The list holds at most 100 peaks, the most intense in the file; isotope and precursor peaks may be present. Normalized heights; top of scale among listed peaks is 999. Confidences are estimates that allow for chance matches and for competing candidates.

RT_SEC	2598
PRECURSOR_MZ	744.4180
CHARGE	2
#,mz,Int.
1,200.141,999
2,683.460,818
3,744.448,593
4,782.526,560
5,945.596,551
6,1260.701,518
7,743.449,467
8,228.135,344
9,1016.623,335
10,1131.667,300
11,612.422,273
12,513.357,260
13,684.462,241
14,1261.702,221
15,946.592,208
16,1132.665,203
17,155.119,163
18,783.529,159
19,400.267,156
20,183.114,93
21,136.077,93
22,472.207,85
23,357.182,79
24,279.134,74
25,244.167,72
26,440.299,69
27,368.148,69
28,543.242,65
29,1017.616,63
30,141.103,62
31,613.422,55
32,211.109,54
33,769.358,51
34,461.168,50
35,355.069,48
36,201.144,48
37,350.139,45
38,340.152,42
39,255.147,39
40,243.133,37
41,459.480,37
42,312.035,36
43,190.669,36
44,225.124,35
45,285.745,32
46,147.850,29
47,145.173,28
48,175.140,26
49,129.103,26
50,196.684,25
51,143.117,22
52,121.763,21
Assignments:
244.167,y2 +PK
400.267,y3 +R
513.357,y4 +I
612.422,y5 +V
683.460,y6 +A
782.526,y7 +V
945.596,y8 +Y
1016.623,y9 +A
1131.667,y10 +D
1260.701,y11 +E
228.135,b2 +NI
357.182,b3 +E
472.207,b4 +D
543.242,b5 +A
129.103,y1-H2O
211.109,b2-NH3
340.152,b3-NH3
200.141,a2
225.124,internal-IE-H2O
243.133,internal-IE
350.139,internal-DAY
440.299,internal-AVIR
136.077,immonium Y
201.144,a2 isotope
613.422,y5 isotope
684.462,y6 isotope
783.529,y7 isotope
946.592,y8 isotope
1132.665,y10 isotope
1261.702,y11 isotope
Proposed sequence: NIEDAYVAVIRPK (confidence 99%)
PTMs: none
Formula: C67H110N18O20
Theoretical neutral mass: 1486.8144 Da
Mass error: +4.7 ppm
Backbone bonds with an ion: 10 of 12
Precursor neutral mass: 1486.821 Da

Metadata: Organism of origin: Homo sapiens. Precursor fragmentation: HCD.